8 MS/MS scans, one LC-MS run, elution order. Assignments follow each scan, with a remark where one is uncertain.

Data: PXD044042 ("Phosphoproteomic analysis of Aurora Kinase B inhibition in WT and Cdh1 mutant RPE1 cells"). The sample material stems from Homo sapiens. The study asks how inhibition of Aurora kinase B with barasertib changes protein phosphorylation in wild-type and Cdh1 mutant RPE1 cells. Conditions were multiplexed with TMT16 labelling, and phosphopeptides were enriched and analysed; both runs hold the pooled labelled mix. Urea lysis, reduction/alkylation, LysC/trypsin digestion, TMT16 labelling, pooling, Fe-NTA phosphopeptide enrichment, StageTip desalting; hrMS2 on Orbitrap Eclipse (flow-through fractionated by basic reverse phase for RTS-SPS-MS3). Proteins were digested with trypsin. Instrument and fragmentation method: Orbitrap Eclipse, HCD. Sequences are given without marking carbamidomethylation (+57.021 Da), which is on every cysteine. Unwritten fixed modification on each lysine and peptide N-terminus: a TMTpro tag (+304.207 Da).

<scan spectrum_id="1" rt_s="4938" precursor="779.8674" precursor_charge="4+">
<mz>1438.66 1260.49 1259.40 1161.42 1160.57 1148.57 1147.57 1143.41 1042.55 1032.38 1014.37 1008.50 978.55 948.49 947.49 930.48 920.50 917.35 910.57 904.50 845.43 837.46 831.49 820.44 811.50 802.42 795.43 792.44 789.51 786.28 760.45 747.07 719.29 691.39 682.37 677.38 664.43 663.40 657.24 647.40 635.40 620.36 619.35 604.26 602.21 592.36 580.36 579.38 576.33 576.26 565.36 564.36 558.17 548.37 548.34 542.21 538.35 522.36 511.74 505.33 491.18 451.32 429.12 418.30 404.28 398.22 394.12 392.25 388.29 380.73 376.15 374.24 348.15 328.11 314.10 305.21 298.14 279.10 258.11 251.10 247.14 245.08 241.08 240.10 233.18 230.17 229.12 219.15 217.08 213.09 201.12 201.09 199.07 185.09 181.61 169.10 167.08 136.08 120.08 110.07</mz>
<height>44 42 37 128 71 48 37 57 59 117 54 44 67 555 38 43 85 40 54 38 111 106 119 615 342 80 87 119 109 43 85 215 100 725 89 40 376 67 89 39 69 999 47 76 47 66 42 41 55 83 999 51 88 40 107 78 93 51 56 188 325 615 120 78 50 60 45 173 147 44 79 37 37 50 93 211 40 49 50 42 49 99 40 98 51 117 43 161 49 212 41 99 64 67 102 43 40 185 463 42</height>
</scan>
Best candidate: VYDYYETDEFAVAEYSAPCSK picked at isotope +1
Confidence in the match: 50%
Peak assignments:
120.08  imm(F)
136.08  imm(Y)
305.21  tag ion
398.22  y4^2
404.28  b1
451.32  y1
538.35  y2
682.37  b3
795.43  y4
845.43  b4
1008.50  b5

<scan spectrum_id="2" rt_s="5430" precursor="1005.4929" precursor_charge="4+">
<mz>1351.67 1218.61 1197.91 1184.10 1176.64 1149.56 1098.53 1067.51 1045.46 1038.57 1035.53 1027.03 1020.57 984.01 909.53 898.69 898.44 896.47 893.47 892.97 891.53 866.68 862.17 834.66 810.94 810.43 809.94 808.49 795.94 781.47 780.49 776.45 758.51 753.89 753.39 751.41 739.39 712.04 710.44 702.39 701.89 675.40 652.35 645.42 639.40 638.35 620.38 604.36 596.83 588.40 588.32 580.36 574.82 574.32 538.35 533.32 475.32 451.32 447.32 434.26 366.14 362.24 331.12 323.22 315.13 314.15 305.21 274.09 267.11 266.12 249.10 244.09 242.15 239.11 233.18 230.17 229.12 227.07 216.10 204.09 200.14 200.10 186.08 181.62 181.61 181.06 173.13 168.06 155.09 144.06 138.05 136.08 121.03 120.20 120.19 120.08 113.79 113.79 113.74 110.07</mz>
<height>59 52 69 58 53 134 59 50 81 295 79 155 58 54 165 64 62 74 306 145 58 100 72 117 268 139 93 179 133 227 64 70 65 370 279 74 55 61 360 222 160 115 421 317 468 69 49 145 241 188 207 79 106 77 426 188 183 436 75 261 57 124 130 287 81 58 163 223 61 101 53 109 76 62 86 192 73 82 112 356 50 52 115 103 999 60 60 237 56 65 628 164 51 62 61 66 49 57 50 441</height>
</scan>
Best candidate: EVAATEEDVTRLPS[+79.9663]PTS[+79.9663]PFSSLSQDQAATSK picked at isotope +1
Confidence in the match: 25%
Next best: EVAATEEDVTRLPS[+79.9663]PTSPFSS[+79.9663]LSQDQAATSK picked at isotope +1 (20%); EVAATEEDVTRLPS[+79.9663]PTSPFS[+79.9663]SLSQDQAATSK picked at isotope +1 (20%); EVAATEEDVTRLPS[+79.9663]PTSPFSSLS[+79.9663]QDQAATSK picked at isotope +1 (15%)
Too few site-determining ions to place the modification firmly.
Peak assignments for the first candidate:
120.08  imm(F)
242.15  int(VAA)
305.21  tag ion
315.13  int(DQA)
331.12  int(SQD)
434.26  b1
451.32  y1
533.32  b2
538.35  y2
604.36  b3
639.40  y3
675.40  b4
710.44  y4
753.39  b11^2
753.89  b11^2 iso1
776.45  b5
781.47  y5
809.94  b12^2
810.43  b12^2 iso1
810.94  b12^2 iso2
891.53  y6-H2O
892.97  b14-H3PO4^2
893.47  b14-H3PO4^2 iso1
909.53  y6
1149.56  b8

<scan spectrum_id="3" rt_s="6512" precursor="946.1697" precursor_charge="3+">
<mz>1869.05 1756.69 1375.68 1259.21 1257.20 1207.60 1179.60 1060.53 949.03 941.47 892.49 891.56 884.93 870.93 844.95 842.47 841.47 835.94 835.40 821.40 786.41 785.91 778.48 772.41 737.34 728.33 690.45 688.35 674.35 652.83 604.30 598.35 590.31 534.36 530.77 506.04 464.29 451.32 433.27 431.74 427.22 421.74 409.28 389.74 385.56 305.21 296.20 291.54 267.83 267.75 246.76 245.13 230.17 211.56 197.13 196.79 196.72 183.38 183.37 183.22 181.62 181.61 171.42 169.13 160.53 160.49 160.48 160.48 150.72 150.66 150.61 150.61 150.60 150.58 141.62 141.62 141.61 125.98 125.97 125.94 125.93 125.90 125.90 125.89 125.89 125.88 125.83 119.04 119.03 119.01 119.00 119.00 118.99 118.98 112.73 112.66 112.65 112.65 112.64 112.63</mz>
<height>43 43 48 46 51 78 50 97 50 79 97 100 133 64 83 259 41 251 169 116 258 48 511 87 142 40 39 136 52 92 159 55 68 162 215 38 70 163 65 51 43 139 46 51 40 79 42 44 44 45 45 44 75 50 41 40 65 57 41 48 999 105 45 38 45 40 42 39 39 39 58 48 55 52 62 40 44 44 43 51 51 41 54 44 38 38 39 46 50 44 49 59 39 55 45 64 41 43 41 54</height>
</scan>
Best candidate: QGSERES[+79.9663]FPAPVVILPFM[+15.9949]K
Confidence in the match: 98%
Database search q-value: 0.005 | Residues whose order the peaks leave open: G2-R5, E6-A10, P11-V12, P16-F17
Peak assignments:
296.20  int(PVV)
305.21  tag ion
389.74  y4-CH4SO^2
409.28  int(PVVI)
421.74  y4^2
431.74  b5^2
433.27  b1
451.32  y1
464.29  int(PAPVV)
530.77  b7-H3PO4^2
534.36  y2-CH4SO
598.35  y2
604.30  b8-H3PO4^2
652.83  b9-H3PO4^2
728.33  b10-H2O^2
737.34  b10^2
778.48  y4-CH4SO
786.41  b12-H3PO4^2
835.40  b12^2
835.94  b13-H3PO4^2
842.47  y4
884.93  b13^2
891.56  y5-CH4SO
892.49  b14-H3PO4^2
941.47  b14^2
949.03  b15-H3PO4^2
1060.53  b7-H3PO4
1207.60  b8-H3PO4
1375.68  b10-H3PO4

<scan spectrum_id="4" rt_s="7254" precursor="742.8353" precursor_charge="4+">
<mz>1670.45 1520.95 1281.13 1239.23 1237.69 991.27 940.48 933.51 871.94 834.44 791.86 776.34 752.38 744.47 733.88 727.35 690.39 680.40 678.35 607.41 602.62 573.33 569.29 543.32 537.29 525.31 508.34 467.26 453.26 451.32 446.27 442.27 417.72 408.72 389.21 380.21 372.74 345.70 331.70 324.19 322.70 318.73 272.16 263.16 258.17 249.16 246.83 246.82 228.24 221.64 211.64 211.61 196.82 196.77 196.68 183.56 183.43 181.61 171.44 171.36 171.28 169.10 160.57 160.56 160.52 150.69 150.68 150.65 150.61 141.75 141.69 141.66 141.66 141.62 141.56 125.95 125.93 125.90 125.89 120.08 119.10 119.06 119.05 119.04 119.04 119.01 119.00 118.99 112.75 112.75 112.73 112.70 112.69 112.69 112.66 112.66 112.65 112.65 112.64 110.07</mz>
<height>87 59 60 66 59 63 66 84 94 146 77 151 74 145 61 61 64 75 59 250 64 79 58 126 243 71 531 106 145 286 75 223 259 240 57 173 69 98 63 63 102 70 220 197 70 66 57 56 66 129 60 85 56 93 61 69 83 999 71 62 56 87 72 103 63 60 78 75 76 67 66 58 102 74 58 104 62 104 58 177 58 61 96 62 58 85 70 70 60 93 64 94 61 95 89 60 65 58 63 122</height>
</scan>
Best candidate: HTFSGVAS[+79.9663]VES[+79.9663]S[+79.9663]SGEAFHVGK
Confidence in the match: 40%
Next best: HTFSGVAS[+79.9663]VES[+79.9663]SS[+79.9663]GEAFHVGK (30%); HTFSGVAS[+79.9663]VESS[+79.9663]S[+79.9663]GEAFHVGK (25%)
Too few site-determining ions to place the modification firmly.
Peak assignments for the first candidate:
110.07  imm(H)
120.08  imm(F)
221.64  b1^2
263.16  b2-H2O^2
272.16  b2^2
345.70  b3^2
372.74  y4^2
380.21  b4-H2O^2
389.21  b4^2
408.72  b5-H2O^2
417.72  b5^2
442.27  b1
446.27  y5^2
451.32  y1
467.26  b6^2
508.34  y2
525.31  b2-H2O
537.29  b8-H3PO4^2
543.32  b2
607.41  y3
690.39  b3
744.47  y4
834.44  b5
933.51  b6

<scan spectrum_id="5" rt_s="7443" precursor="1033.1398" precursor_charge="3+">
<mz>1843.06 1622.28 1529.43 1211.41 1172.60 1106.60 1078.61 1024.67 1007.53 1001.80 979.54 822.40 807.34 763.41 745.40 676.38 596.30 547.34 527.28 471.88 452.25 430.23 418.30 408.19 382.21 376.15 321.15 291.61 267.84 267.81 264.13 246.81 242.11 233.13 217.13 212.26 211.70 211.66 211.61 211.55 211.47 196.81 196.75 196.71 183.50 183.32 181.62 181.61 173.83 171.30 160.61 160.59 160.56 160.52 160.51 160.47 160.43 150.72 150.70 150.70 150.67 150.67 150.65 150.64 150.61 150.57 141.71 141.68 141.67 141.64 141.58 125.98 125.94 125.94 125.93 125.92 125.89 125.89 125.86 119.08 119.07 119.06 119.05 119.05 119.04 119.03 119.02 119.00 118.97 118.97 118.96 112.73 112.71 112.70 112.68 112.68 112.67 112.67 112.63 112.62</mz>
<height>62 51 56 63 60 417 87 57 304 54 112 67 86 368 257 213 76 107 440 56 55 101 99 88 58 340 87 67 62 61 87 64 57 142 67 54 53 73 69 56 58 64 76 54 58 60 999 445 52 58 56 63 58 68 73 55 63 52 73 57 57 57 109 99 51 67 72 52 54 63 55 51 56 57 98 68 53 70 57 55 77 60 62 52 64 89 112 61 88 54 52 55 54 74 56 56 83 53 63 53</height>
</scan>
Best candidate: LEESPFVPYDFMNSSTSPAS[+79.9663]PPGSIG
Confidence in the match: 40%
Next best: LEESPFVPYDFMNSSTS[+79.9663]PASPPGSIG (30%); LEESPFVPY[+79.9663]DFMNSSTSPASPPGSIG (10%); LEESPFVPYDFMNSS[+79.9663]TSPASPPGSIG (5%)
Too few site-determining ions to place the modification firmly.
Peak assignments for the first candidate:
242.11  int(PGS)
376.15  int(PYD)
418.30  b1
430.23  y5
452.25  int(PPGSI)
527.28  y6
547.34  b2
596.30  y7-H3PO4
676.38  b3
745.40  b4-H2O
763.41  b4
979.54  a6
1007.53  b6
1078.61  a7
1106.60  b7

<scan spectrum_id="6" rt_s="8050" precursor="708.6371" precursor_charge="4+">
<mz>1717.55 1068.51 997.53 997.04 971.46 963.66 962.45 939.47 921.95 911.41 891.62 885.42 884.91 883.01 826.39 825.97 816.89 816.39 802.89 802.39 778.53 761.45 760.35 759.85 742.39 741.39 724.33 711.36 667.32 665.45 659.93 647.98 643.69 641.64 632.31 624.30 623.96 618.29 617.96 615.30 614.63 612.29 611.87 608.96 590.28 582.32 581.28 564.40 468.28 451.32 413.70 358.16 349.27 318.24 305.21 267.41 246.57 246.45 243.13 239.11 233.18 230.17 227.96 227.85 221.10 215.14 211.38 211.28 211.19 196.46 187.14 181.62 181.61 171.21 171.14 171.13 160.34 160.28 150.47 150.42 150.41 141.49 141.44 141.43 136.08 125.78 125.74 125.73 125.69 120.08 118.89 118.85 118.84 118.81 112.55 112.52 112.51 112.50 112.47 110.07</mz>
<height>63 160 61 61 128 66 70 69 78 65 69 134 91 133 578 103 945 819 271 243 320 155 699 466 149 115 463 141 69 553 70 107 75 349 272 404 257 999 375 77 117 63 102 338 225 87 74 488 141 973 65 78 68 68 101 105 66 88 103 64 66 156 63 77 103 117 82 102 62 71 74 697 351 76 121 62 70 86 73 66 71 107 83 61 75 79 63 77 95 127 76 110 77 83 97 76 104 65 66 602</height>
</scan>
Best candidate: YNEDLELEDAIHTAILTLK with a sodium ion in place of a proton (+21.982 Da) (unlocalised)
Confidence in the match: 90%
Peak assignments:
110.07  imm(H)
136.08  imm(Y)
305.21  tag ion
358.16  int(EDL)
451.32  y1
468.28  b1
564.40  y2
582.32  b2
665.45  y3
711.36  b3
761.45  y11^2
778.53  y4
825.97  y12^2
826.39  b4
884.91  b12^2
885.42  b12^2 iso1
891.62  y5
939.47  b5
962.45  b14-NH3^2
1068.51  b6

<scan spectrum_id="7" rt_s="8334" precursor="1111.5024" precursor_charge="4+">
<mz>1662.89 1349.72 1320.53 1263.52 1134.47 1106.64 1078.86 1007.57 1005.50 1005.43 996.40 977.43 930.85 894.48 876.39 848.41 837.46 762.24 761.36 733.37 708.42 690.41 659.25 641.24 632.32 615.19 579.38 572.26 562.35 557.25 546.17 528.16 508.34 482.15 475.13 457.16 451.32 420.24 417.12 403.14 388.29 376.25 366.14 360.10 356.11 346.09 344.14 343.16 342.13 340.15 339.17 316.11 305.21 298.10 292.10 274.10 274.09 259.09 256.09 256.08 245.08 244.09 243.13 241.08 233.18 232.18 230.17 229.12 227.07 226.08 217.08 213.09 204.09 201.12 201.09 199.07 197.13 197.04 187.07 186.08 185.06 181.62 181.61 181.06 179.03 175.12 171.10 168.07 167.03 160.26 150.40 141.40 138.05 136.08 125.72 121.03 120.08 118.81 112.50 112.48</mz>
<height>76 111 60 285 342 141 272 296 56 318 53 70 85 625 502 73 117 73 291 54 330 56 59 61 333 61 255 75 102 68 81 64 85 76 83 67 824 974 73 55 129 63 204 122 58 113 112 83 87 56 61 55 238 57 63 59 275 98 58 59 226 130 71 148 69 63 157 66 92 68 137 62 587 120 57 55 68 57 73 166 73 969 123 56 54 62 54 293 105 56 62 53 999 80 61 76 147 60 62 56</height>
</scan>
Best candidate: DPDEDEEEGTDEDDLEADDDLLAELNEVLGEEQK picked at isotope +1
Confidence in the match: 85%
Next best: DPDEDEEEGTDEDDLEADDDLLAELN[+0.9840]EVLGEEQK (15%)
The 1 Da shift has two readings: isotope or deamidation.
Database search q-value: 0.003 | Residues whose order the peaks leave open: P2-D3, T10-L22, A23-L25, N26-E27
Peak assignments for the first candidate:
256.09  int(GTD-H2O)
274.10  int(GTD)
298.10  int(EEG-H2O)
305.21  tag ion
316.11  int(EEG)
342.13  int(PDE)
343.16  int(NEV)
344.14  int(DDL)
346.09  int(DDD)
360.10  int(DED)
403.14  int(EGTD)
417.12  int(ADDD)
420.24  b1
451.32  y1
457.16  int(PDED)
475.13  int(DEDD)
562.35  y2-NH3
579.38  y2
632.32  b3
690.41  y3-H2O
708.42  y3
733.37  a4
761.36  b4
837.46  y4
876.39  b5
894.48  y5
977.43  a6
1005.43  b6
1007.57  y6
1106.64  y7
1134.47  b7
1263.52  b8
1320.53  b9
1349.72  y9
1662.89  y12

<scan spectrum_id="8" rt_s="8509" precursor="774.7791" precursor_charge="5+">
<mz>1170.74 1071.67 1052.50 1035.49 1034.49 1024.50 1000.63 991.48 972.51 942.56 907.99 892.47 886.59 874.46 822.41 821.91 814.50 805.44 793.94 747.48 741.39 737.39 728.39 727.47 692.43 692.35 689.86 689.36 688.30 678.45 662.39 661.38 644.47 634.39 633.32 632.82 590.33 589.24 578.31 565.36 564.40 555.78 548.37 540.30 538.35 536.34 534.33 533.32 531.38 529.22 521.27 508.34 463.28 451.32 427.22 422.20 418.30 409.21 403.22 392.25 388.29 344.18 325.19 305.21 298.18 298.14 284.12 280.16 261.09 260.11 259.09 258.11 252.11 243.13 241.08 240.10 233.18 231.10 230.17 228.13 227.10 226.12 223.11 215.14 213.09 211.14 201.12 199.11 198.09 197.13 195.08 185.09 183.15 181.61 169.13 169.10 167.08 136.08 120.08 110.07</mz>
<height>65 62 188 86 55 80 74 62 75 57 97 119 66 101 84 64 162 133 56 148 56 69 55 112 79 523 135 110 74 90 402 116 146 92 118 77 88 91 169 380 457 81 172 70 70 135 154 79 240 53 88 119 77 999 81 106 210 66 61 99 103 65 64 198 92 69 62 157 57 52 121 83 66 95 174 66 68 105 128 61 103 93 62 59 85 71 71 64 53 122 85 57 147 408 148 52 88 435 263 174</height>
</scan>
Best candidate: SADNLSCPS[+79.9663]PLNVMEPVTELMQEQSYLK picked at isotope +1
Confidence in the match: 80%
Peak assignments:
136.08  imm(Y)
280.16  int(PVT-H2O)
298.18  int(PVT)
305.21  tag ion
325.19  int(PLN)
344.18  int(TEL)
392.25  b1
427.22  int(EPVT)
451.32  y1
463.28  b2
540.30  int(PVTEL)
564.40  y2
578.31  b3
589.24  int(PS[+79.9663]PLN)
688.30  int(PS[+79.9663]PLNV)
692.35  b4
727.47  y3
805.44  b5
814.50  y4
874.46  b6-H2O
892.47  b6
942.56  y5
1024.50  a7
1034.49  b7-H2O
1035.49  b7-H2O iso1
1052.50  b7